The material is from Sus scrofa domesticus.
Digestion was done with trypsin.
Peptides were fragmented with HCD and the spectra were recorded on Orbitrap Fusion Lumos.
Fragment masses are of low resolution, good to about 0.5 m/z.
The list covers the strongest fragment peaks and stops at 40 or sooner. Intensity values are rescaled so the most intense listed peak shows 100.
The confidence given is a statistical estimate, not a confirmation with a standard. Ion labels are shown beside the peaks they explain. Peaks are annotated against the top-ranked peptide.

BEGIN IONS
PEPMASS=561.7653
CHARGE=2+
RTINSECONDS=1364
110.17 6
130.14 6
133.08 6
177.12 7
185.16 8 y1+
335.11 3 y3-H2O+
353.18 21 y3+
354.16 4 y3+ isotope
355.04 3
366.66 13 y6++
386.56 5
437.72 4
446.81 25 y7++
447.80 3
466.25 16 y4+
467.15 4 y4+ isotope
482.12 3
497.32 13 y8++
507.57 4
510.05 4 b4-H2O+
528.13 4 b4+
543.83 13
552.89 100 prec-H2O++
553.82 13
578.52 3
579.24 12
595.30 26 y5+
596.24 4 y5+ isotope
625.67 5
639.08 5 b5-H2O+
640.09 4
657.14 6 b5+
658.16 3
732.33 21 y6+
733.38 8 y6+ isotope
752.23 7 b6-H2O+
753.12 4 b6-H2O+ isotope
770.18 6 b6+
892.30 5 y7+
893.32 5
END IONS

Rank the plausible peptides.
ETC(cam)HELPAR(+10)
Certainty: 99%

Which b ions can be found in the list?
b4, b5 and b6.